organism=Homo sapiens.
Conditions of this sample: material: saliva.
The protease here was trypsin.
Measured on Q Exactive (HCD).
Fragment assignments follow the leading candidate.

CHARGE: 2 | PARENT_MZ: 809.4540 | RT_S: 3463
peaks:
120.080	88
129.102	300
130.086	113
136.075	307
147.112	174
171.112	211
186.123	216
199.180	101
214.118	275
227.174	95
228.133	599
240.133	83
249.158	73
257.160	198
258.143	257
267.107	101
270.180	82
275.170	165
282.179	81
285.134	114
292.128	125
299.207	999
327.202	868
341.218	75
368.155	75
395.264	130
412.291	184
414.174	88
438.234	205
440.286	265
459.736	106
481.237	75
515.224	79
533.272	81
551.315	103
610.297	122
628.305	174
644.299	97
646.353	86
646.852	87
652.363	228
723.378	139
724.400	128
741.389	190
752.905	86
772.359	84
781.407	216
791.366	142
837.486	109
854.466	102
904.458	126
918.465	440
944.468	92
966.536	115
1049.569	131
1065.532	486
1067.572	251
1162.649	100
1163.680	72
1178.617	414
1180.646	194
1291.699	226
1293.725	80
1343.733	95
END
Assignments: 147.112 y1, 275.170 y2, 438.234 y3, 551.315 y4, 652.363 y5, 781.407 y6, 918.465 y7, 459.736 y7^2+, 1065.532 y8, 533.272 y8^2+, 1178.617 y9, 1291.699 y10, 646.353 y10^2+, 724.400 y12^2+, 752.905 y13^2+, 171.112 b2, 228.133 b3, 327.202 b4, 440.286 b5, 966.536 b9, 1343.733 b12, 129.102 y1-H2O, 130.086 y1-NH3, 257.160 y2-H2O, 258.143 y2-NH3, 1049.569 b10-H2O, 1162.649 b11-H2O, 299.207 a4, 412.291 a5, 199.180 int. IL-CO, 214.118 int. GGV, 227.174 int. IL, 267.107 int. HE, 270.180 int. GVI, 285.134 int. FH, 292.128 int. YQ, 368.155 int. HET, 414.174 int. FHE, 481.237 int. HETL, 515.224 int. FHET, 120.080 immonium F, 136.075 immonium Y, 646.852 y10^2+ 13C
Sequence: IGGVILFHETLYQK (prob. 99%)
PTMs: none | Theoretical neutral mass: 1616.8926 Da | Share of listed intensity explained: 78% | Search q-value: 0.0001 | Precursor neutral mass: 1616.893 Da